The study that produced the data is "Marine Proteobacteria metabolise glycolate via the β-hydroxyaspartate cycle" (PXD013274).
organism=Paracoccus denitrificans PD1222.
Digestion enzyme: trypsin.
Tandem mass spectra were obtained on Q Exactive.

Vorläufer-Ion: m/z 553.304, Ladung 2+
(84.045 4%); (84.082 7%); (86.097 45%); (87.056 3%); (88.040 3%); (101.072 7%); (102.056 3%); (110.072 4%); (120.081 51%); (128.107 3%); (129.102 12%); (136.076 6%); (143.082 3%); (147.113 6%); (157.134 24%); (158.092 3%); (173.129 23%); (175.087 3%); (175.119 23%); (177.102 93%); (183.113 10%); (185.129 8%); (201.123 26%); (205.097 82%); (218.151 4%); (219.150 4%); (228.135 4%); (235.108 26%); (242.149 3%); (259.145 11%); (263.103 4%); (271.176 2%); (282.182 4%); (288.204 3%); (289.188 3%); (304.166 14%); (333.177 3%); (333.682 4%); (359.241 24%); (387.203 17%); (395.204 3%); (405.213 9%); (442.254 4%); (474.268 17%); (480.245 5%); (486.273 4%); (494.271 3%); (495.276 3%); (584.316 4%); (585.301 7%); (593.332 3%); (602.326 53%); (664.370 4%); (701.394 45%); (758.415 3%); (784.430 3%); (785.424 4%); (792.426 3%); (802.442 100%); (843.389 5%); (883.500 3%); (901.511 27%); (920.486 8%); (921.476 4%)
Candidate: GFVTVQDALR
Estimated confidence: confident
Not ruled out: nothing close
Molecular formula: C49H80N14O15
Theoretical neutral mass: 1104.5928 Da
Organism: Paracoccus denitrificans
Neutral mass: 1104.593 Da
Residues the ladder does not order: G1-F2
Fragment matches: y1 = 175.119, y2 = 288.204, y3 = 359.241, y4 = 474.268, y5 = 602.326, y6 = 701.394, y7 = 802.442, y8 = 901.511, b2 = 205.097, b3 = 304.166, b4 = 405.213, y1-17 = 158.092, y2-17 = 271.176, y5-18 = 584.316, y5-17 = 585.301, y7-18 = 784.430, y8-18 = 883.500, y8-18^2 = 442.254, b4-18 = 387.203, b5-18 = 486.273, a2 = 177.102, int(VT-28) = 173.129, int(VT-18) = 183.113, int(VT) = 201.123, int(VQ) = 228.135, imm. Q-17 = 84.045, imm. L/I = 86.097, imm. D = 88.040, imm. Q = 101.072, imm. F = 120.081
Likely interfering peptide: ALGAQALFGEK/2 at m/z 552.81, with y1 = 147.113, b2 = 185.129, b3 = 242.149, y3 = 333.177, y4 = 480.245, y5 = 593.332, y6 = 664.370, y7 = 792.426, y9 = 920.486